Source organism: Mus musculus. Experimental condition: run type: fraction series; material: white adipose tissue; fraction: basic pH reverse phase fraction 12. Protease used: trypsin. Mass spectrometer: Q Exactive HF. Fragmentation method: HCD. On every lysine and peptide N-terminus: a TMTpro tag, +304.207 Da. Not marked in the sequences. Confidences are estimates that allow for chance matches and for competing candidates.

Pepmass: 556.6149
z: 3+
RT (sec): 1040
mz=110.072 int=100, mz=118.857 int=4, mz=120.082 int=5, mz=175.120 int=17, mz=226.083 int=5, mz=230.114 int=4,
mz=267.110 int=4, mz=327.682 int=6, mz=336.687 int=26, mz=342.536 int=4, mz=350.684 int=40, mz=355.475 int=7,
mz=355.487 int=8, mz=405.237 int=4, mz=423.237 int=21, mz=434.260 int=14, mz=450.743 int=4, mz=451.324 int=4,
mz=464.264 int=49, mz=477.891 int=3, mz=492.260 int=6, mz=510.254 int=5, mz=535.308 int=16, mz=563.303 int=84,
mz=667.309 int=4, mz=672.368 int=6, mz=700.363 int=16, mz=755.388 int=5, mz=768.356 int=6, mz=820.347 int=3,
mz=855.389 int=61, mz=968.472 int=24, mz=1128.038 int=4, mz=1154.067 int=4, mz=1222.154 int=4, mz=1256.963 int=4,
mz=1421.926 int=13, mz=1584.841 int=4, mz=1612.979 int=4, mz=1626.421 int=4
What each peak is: 175.120 -> y1 | 423.237 -> y3 | 667.309 -> y5 | 768.356 -> y6 | 855.389 -> y7 | 968.472 -> y8 | 434.260 -> b1 | 563.303 -> b2 | 700.363 -> b3 | 350.684 -> b3^2+ | 450.743 -> b5^2+ | 492.260 -> b6-H2O^2+ | 535.308 -> a2 | 672.368 -> a3 | 267.110 -> internal EH | 110.072 -> immonium H | 120.082 -> immonium F
Peptide matches:
1. EEHLSTEDFTR (99%)
Molecular formula: C65[13C]7H111N17[15N]2O26; Calculated mass: 1666.8123 Da; Mass error: +6.3 ppm; Protein match: Villin-1 (Vil1, Q62468); Location: 790-800; Measured neutral mass: 1666.823 Da; Residues the ladder does not order: E7-D8, F9-T10